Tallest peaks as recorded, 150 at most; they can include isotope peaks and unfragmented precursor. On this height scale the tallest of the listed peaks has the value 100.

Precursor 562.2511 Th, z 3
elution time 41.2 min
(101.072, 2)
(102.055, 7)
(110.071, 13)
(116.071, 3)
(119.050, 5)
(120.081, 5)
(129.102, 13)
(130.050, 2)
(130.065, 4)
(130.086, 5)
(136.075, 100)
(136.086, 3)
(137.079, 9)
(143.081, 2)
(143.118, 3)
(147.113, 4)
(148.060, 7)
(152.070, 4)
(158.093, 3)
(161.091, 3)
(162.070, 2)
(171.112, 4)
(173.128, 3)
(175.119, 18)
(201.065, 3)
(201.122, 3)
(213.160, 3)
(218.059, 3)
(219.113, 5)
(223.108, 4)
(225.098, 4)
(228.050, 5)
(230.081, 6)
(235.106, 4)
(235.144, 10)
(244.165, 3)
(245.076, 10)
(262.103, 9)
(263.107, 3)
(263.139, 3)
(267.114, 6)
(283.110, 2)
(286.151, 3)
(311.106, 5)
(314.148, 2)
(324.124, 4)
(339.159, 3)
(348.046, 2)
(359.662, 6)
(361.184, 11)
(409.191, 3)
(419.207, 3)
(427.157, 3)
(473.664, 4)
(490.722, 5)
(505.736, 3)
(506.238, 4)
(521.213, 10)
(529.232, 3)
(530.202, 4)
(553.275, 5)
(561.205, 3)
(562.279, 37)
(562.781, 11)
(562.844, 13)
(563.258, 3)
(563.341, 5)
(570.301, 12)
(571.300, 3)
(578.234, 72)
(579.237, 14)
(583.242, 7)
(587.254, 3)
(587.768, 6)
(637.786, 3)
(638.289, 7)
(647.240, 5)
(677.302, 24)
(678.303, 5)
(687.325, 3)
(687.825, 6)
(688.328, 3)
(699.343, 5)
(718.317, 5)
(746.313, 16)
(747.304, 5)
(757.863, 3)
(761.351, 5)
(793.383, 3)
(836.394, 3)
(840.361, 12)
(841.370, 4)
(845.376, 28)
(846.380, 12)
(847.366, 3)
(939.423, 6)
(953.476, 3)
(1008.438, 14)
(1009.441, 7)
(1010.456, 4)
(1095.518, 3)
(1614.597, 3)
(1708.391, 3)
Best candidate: YSN[+0.9840]SHGVVYVGC[+57.0215]GER
Certainty: strong
Could also be: n/a
Modified residues: deamidation on N3 and carbamidomethylation on C12
Monoisotopic mass: 1683.7311 Da
Precursor error: +0.2 ppm
Intensity explained: 57%
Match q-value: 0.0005
Measured neutral mass: 1683.731 Da
Residues whose order the peaks leave open: S2-H5, G13-E14
Fragment ions: 136.075 = imm Y, 578.234 = y5, 845.376 = b8, 677.302 = y6, 175.119 = y1, 746.313 = b7, 1008.438 = b9, 579.237 = y5+i, 110.071 = imm H, 840.361 = y7, 846.380 = b8+i, 361.184 = y3, 521.213 = y4, 235.144 = int. VY-CO, 137.079 = imm Y+i, 102.055 = imm E, 1009.441 = b9+i, 939.423 = y8, 761.351 = y14(2+), 678.303 = y6+i, 647.240 = b6, 718.317 = a7, 747.304 = b14-NH3(2+), 324.124 = b6(2+), 225.098 = int. SH, 223.108 = a2, 841.370 = y7+i, 158.093 = y1-NH3, 1095.518 = y10, 263.139 = int. VY, 286.151 = y2-H2O, 218.059 = int. GC[+57.0215], 427.157 = int. SN[+0.9840]SH, 339.159 = y6(2+)

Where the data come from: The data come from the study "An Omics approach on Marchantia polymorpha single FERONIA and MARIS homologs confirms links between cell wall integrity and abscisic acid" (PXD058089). Material from Marchantia polymorpha was analysed. Experimental condition: run type: fraction series; material: thallus with rhizoids; pooled conditions: Tak-1, Tak-2, Mpfer-1, Mpmri-1; extract: strong cation exchange fractionation; fraction: SCX fraction 8. The protease used was trypsin. Precursors were fragmented using HCD; instrument: Q Exactive Plus.